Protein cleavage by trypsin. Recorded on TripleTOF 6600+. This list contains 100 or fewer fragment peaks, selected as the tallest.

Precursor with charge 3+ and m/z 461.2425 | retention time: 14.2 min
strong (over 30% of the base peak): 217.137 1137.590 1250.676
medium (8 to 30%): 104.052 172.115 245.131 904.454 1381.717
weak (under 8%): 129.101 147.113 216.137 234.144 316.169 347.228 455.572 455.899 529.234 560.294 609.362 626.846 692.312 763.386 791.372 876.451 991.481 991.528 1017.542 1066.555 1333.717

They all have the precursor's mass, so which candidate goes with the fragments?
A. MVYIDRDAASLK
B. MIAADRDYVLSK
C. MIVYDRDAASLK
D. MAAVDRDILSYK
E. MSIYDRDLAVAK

Pick B, MIAADRDYVLSK. How many b and y ions match? 3 for A, 9 for B, 5 for C, 2 for D and 2 for E.

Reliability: 0.99
Ions assigned: 147.113 y1, 234.144 y2, 347.228 y3, 609.362 y5, 1066.555 y9, 1137.590 y10, 1250.676 y11, 245.131 b2, 316.169 b3, 129.101 y1-H2O, 216.137 y2-H2O, 560.294 y10-H2O^2, 217.137 a2, 455.572 precursor-NH3^3, 1381.717 precursor, 104.052 immonium M